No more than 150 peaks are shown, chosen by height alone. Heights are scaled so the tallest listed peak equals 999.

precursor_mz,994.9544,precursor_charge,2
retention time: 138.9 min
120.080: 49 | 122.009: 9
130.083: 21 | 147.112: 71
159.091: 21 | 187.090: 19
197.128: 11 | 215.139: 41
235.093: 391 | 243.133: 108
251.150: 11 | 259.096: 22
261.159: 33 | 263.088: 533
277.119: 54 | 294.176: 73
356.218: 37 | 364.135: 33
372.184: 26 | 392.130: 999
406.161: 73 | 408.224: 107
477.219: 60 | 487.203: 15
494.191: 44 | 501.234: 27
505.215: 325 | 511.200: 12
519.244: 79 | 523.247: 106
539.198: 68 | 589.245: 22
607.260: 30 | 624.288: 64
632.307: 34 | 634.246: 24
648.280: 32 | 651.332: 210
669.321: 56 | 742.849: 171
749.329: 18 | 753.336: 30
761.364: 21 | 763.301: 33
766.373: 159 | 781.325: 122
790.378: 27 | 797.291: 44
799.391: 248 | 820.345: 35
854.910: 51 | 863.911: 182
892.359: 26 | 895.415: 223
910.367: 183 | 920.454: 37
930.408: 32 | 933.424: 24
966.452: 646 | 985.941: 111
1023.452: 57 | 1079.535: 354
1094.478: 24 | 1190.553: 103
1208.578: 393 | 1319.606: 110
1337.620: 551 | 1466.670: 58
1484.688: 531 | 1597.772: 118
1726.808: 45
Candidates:
1. C[+45.9877]LELFEEIAEDKDNFK (99%)
Modifications: methylthio (MMTS) blocking on C1; Mass error: +1.8 ppm; Intensity explained: 86%; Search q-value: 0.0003; From protein: Heat shock protein 90 (HPBE_LOCUS7885, A0A183FL08); Organism: Heligmosomoides polygyrus; Order not fixed by the main ion series: D11-K12, N14-F15
Identified fragments:
* 392.130 = b3
* 966.452 = y8
* 1337.620 = y11
* 263.088 = b2
* 1484.688 = y12
* 1208.578 = y10
* 235.093 = a2
* 1079.535 = y9
* 505.215 = b4
* 799.391 = y13^2
* 895.415 = y7
* 910.367 = b7
* 863.911 = y14^2
* 742.849 = y12^2
* 766.373 = y6
* 781.325 = b6
* 1597.772 = y13
* 985.941 = parent-18^2
* 1319.606 = y11-18
* 243.133 = internal LE
* 408.224 = y3
* 523.247 = y4
* 519.244 = internal ELFE
* 406.161 = internal FEE
* 147.112 = y1
* 477.219 = a4
* 1023.452 = b8
* 277.119 = internal FE
* 854.910 = y14-18^2
* 120.080 = Imm-F
* 1726.808 = y14
* 215.139 = internal LE-28
* 356.218 = internal LEL
* 920.454 = y15^2
* 261.159 = internal LF
* 364.135 = a3
* 790.378 = y13-18^2
* 892.359 = b7-18
* 1094.478 = b9
* 487.203 = b4-18
* 122.009 = a1

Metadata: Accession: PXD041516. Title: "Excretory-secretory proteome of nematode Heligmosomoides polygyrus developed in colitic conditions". The sample was sourced from Heligmosomoides polygyrus bakeri. Recorded for this sample: material: excretory-secretory products; time: L4 stage (6 days post infection). Digestion of the proteins employed trypsin. The experiment used LTQ Orbitrap Elite as its mass spectrometer.